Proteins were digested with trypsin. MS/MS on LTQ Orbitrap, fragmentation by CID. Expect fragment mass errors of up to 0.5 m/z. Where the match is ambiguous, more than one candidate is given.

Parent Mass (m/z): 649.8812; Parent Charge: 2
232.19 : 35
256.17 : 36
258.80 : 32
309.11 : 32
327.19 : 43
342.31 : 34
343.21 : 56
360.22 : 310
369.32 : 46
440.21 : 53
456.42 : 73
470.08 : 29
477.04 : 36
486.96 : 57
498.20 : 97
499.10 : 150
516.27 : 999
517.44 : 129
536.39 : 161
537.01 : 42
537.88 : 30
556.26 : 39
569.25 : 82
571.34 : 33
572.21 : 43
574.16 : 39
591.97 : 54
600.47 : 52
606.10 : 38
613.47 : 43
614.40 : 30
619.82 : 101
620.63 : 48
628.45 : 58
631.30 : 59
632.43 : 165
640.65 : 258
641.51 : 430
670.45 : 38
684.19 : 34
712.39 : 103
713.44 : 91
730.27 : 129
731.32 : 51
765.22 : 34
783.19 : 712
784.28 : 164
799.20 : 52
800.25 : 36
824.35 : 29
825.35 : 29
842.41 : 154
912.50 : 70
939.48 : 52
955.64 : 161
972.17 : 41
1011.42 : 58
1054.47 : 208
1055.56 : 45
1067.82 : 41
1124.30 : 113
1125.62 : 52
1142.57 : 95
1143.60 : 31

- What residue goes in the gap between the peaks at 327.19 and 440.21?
  For a gap of 113.02, the match is leucine or isoleucine (L/I), with residue mass 113.08.

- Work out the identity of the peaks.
  232.19 is y2 | 309.11 is b3-18 | 327.19 is b3 | 360.22 is y3 | 440.21 is b4 | 498.20 is y4-18 | 499.10 is y4-17 | 516.27 is y4 | 517.44 is y4 13C | 536.39 is y9^2+ | 569.25 is b5 | 631.30 is y5 | 640.65 is precursor-18^2+ | 712.39 is y6-18 | 730.27 is y6 | 731.32 is y6 13C | 765.22 is b7-18 | 783.19 is b7 | 784.28 is b7 13C | 842.41 is y7-17 | 939.48 is b8 | 1054.47 is y9-17 | 1055.56 is y9-17 13C | 1124.30 is b10

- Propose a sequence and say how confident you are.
  1. VKVIEVDRQGR, very strong

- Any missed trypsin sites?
  Missed sites: 2, after K2 and R8.

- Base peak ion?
  The ion y4 accounts for m/z 516.27: the last 4 residues (RQGR), charge 1+.

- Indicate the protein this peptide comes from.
  Polyribonucleotide nucleotidyltransferase (pnp, A0A2T5IRH4), residues 678 to 688.